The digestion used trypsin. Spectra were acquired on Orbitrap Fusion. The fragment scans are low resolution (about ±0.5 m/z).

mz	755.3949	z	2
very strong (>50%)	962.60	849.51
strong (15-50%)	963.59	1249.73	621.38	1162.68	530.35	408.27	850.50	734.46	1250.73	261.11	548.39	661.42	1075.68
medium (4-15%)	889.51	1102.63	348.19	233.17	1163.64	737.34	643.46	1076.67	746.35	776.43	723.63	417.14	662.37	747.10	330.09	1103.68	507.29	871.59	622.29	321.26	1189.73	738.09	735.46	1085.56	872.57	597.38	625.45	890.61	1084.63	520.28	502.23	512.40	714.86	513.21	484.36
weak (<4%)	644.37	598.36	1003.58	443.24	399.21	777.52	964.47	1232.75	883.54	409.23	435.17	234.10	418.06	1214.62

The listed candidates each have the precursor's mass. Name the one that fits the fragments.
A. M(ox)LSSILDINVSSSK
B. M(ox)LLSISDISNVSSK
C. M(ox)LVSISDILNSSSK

M(ox)LSSILDINVSSSK (A).

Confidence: 99%
Ion assignments:
| m/z | ion |
|---|---|
| 233.17 | a2 |
| 261.11 | b2 |
| 321.26 | y3 |
| 348.19 | b3 |
| 408.27 | y4 |
| 409.23 | y4+i |
| 417.14 | b4-18 |
| 418.06 | b4-18+i |
| 435.17 | b4 |
| 507.29 | y5 |
| 520.28 | a5 |
| 530.35 | b5-18 |
| 548.39 | b5 |
| 621.38 | y6 |
| 622.29 | y6+i |
| 625.45 | y12^2 |
| 643.46 | b6-18 |
| 661.42 | b6 |
| 662.37 | b6+i |
| 734.46 | y7 |
| 735.46 | y7+i |
| 746.35 | precursor-18^2 |
| 776.43 | b7 |
| 777.52 | b7+i |
| 849.51 | y8 |
| 850.50 | y8+i |
| 871.59 | b8-18 |
| 872.57 | b8-18+i |
| 889.51 | b8 |
| 890.61 | b8+i |
| 962.60 | y9 |
| 963.59 | y9+i |
| 1003.58 | b9 |
| 1075.68 | y10 |
| 1076.67 | y10+i |
| 1084.63 | b10-18 |
| 1085.56 | b10-17 |
| 1102.63 | b10 |
| 1103.68 | b10+i |
| 1162.68 | y11 |
| 1163.64 | y11+i |
| 1189.73 | b11 |
| 1232.75 | y12-17 |
| 1249.73 | y12 |
| 1250.73 | y12+i |